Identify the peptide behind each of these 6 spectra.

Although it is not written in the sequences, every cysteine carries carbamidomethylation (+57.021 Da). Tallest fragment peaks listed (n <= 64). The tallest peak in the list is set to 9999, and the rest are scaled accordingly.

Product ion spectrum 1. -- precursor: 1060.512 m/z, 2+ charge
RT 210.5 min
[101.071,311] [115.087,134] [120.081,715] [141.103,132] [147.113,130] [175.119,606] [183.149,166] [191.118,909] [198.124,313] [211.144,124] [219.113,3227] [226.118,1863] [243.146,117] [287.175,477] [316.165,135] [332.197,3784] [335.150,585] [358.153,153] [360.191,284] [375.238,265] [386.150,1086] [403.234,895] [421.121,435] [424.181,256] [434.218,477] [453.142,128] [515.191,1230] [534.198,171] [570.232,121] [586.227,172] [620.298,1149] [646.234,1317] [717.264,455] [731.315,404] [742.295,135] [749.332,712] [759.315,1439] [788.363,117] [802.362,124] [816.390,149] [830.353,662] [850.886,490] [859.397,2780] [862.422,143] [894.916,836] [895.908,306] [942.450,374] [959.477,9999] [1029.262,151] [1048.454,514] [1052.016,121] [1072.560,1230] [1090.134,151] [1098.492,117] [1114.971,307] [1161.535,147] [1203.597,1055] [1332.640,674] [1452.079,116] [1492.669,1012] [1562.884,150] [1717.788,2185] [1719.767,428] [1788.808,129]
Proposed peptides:
- AFIAPQCEMIPIEWVCR, firm, 99%
Molecular formula: C95H146N24O25S3
Calculated monoisotopic mass: 2119.0053 Da
Intensity explained: 88%
Identified fragments: 175.119 = y1, 335.150 = y2, 434.218 = y3, 620.298 = y4, 749.332 = y5, 862.422 = y6, 959.477 = y7, 1072.560 = y8, 1203.597 = y9, 1332.640 = y10, 1492.669 = y11, 1717.788 = y13, 859.397 = y13²⁺, 1788.808 = y14, 894.916 = y14²⁺, 219.113 = b2, 332.197 = b3, 403.234 = b4, 1048.454 = b9, 1161.535 = b10, 942.450 = y7-NH3, 802.362 = y12-NH3²⁺, 850.886 = y13-NH3²⁺, 191.118 = a2, 375.238 = a4, 183.149 = int(IP-CO), 198.124 = int(PQ-CO), 211.144 = int(IP), 226.118 = int(PQ), 386.150 = int(PQC), 421.121 = int(CEM), 515.191 = int(PQCE), 646.234 = int(PQCEM), 759.315 = int(PQCEMI), 101.071 = Imm-Q, 120.081 = Imm-F

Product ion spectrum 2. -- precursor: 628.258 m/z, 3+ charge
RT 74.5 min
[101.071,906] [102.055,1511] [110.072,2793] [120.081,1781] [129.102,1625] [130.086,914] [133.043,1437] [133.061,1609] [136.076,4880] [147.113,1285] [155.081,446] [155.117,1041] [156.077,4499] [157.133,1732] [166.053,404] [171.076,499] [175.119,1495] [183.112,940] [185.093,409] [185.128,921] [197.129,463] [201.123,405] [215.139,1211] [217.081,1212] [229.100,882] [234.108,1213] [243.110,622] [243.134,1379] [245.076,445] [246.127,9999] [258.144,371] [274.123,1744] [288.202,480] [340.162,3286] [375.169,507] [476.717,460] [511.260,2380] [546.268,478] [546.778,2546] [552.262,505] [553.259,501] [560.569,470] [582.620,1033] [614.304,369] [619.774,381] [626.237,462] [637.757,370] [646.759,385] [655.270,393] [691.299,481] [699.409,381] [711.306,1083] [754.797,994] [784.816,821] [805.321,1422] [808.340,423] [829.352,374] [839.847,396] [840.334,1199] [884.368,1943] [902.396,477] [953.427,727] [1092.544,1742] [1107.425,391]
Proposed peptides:
- CLTTDEYDGHSTYPSH, good, 90%
Molecular formula: C79H111N21O31S
Calculated monoisotopic mass: 1881.7476 Da
Intensity explained: 49%
Identified fragments: 156.077 = y1, 243.110 = y2, 340.162 = y3, 691.299 = y6, 646.759 = y11²⁺, 754.797 = y13²⁺, 805.321 = y14²⁺, 274.123 = b2, 375.169 = b3, 637.757 = y11-H2O²⁺, 133.043 = a1, 246.127 = a2, 185.093 = int(PS), 197.129 = int(LT-H2O), 215.139 = int(LT), 217.081 = int(TD), 245.076 = int(DE), 102.055 = Imm-E, 110.072 = Imm-H, 136.076 = Imm-Y

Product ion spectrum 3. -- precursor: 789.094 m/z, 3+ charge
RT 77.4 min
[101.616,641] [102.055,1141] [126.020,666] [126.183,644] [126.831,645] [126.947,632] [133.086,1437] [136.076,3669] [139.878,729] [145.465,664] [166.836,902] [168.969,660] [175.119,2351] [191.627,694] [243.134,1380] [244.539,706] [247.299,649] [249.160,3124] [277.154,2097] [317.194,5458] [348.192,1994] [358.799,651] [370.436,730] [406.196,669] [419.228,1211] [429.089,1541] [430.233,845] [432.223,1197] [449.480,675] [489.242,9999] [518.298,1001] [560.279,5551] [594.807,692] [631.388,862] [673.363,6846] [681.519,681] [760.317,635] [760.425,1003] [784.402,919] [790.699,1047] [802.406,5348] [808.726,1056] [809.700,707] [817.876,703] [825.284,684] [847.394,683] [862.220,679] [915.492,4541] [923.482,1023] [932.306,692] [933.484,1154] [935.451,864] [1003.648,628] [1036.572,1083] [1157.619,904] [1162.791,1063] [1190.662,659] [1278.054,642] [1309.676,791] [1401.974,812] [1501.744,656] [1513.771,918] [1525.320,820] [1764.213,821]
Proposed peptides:
- YLAAVLEYLTAEILELAGN[Deamidated]AAR, firm, 99%
Molecular formula: C108H173N25O34
Calculated monoisotopic mass: 2364.2577 Da
Intensity explained: 66%
Identified fragments: 175.119 = y1, 317.194 = y3, 432.223 = y4, 489.242 = y5, 560.279 = y6, 673.363 = y7, 802.406 = y8, 915.492 = y9, 1157.619 = y11, 277.154 = b2, 348.192 = b3, 419.228 = b4, 518.298 = b5, 631.388 = b6, 760.425 = b7, 923.482 = b8, 1036.572 = b9, 784.402 = y8-H2O, 249.160 = a2, 243.134 = int(LE), 406.196 = int(LEY), 102.055 = Imm-E, 136.076 = Imm-Y

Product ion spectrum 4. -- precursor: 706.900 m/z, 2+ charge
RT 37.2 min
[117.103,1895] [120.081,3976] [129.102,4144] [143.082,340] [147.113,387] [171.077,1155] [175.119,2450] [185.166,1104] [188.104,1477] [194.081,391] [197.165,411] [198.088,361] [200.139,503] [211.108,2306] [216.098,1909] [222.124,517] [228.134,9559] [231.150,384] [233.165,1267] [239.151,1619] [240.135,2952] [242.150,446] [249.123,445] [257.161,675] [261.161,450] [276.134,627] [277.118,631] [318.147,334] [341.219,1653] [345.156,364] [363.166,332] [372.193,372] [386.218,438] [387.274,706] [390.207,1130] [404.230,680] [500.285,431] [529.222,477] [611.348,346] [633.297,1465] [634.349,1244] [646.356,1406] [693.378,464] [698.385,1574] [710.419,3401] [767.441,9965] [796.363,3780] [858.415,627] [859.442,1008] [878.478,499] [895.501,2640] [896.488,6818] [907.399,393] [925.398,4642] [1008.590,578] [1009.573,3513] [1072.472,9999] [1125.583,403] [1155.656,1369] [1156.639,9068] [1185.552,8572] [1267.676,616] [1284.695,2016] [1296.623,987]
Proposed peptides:
- KQFIQ[Deamidated]GPPEVIR, firm, 99%
Molecular formula: C65H105N17O18
Calculated monoisotopic mass: 1411.7824 Da
Intensity explained: 44%
Identified fragments: 175.119 = y1, 387.274 = y3, 710.419 = y6, 767.441 = y7, 896.488 = y8, 1009.573 = y9, 1156.639 = y10, 1284.695 = y11, 257.161 = b2, 404.230 = b3, 646.356 = b5, 878.478 = y8-H2O, 1267.676 = y11-NH3, 239.151 = b2-H2O, 240.135 = b2-NH3, 386.218 = b3-H2O, 500.285 = b4-NH3, 698.385 = parent-NH3²⁺, 233.165 = int(FI-CO), 261.161 = int(FI), 276.134 = int(QF), 120.081 = Imm-F

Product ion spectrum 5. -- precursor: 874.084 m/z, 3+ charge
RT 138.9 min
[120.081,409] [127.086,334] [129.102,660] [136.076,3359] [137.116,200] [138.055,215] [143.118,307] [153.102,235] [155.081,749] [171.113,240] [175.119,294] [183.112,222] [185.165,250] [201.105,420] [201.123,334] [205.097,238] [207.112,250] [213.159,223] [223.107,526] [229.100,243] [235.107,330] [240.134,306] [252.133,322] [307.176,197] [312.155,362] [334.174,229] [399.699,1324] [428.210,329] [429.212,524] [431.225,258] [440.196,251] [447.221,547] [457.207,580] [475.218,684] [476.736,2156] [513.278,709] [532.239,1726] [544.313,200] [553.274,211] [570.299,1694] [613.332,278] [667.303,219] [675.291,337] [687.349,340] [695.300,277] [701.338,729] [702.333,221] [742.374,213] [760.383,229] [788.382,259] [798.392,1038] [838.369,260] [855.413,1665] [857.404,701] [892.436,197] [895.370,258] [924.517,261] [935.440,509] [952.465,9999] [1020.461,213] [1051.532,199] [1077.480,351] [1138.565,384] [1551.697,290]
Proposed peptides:
- [Gln->pyro-Glu]-QLSYGYDEKSTGGISVPGPMGPSGPR, firm, 99%
Molecular formula: C114H174N30O39S
Calculated monoisotopic mass: 2619.2275 Da
Intensity explained: 78%
Identified fragments: 175.119 = y1, 513.278 = y5, 570.299 = y6, 701.338 = y7, 798.392 = y8, 399.699 = y8²⁺, 855.413 = y9, 428.210 = y9²⁺, 952.465 = y10, 476.736 = y10²⁺, 1051.532 = y11, 1138.565 = y12, 312.155 = b3, 475.218 = b4, 532.239 = b5, 695.300 = b6, 553.274 = y6-NH3, 935.440 = y10-NH3, 207.112 = b2-H2O, 457.207 = b4-H2O, 1551.697 = b15-H2O, 447.221 = a4, 667.303 = a6, 127.086 = int(PG-CO), 143.118 = int(GI-CO), 155.081 = int(PG), 171.113 = int(GI), 183.112 = int(LS-H2O), 201.105 = int(PM-CO), 201.123 = int(LS), 229.100 = int(PM), 252.133 = int(PGP), 440.196 = int(PGPMG), 136.076 = Imm-Y

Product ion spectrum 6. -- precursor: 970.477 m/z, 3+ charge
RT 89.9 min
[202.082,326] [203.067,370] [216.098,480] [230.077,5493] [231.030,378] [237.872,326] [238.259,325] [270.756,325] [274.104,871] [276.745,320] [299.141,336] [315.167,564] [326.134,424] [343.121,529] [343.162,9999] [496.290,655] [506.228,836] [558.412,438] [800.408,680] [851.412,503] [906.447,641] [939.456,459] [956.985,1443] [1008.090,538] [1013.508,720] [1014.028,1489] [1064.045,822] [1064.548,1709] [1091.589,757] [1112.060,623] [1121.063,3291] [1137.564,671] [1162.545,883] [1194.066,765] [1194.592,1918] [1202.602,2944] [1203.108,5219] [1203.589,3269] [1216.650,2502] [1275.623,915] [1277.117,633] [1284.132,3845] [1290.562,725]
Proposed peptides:
- NDLYYNTITNFSEKDRPENVHGGIL, good, 90%
Molecular formula: C128H193N35O43
Calculated monoisotopic mass: 2908.3992 Da
Intensity explained: 70%
Identified fragments: 496.290 = y5, 1091.589 = y10, 906.447 = y16²⁺, 956.985 = y17²⁺, 1013.508 = y18²⁺, 1064.045 = y19²⁺, 1121.063 = y20²⁺, 1202.602 = y21²⁺, 1284.132 = y22²⁺, 230.077 = b2, 343.162 = b3, 506.228 = b4, 1112.060 = y20-H2O²⁺, 1194.066 = y21-NH3²⁺, 1275.623 = y22-NH3²⁺, 326.134 = b3-NH3, 202.082 = a2, 315.167 = a3, 216.098 = int(NT), 1064.548 = y19²⁺ isotope, 1203.108 = y21²⁺ isotope

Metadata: The sample analysed here came from Homo sapiens. MS2 fragmentation method: HCD.